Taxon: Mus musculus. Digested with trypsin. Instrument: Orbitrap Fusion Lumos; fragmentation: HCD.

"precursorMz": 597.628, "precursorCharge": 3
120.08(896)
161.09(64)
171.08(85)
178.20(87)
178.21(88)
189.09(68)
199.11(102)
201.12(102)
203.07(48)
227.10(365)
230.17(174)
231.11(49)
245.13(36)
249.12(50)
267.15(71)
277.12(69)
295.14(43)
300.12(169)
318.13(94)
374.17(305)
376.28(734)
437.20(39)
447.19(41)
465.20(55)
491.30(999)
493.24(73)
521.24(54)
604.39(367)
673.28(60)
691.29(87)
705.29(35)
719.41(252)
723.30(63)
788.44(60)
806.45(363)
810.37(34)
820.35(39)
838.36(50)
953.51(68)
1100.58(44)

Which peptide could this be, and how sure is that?
TSEFPEFFSDLDK[TMT6plex] [confident]

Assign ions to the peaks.
ion	m/z
y2	491.30
immonium F	120.08
y1	376.28
y3	604.39
int. PE	227.10
y5	806.45
int. EFP	374.17
y4	719.41
tag ion	230.17
b3-H2O	300.12
int. PE-CO	199.11
b3	318.13
b6	691.29
b2-H2O	171.08
int. FF-CO	267.15
int. EF	277.12
b2	189.09
y6	953.51
a2	161.09
int. PEFFSD	723.30
b6-H2O	673.28
y5-H2O	788.44
b4	465.20
int. FPEF	521.24
int. EF-CO	249.12
b7	838.36
int. SD	203.07
y7	1100.58
int. FF	295.14
b4-H2O	447.19
b7-H2O	820.35
a4	437.20
int. FP	245.13
a7	810.37

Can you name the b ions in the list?
b2, b3, b4, b6 and b7.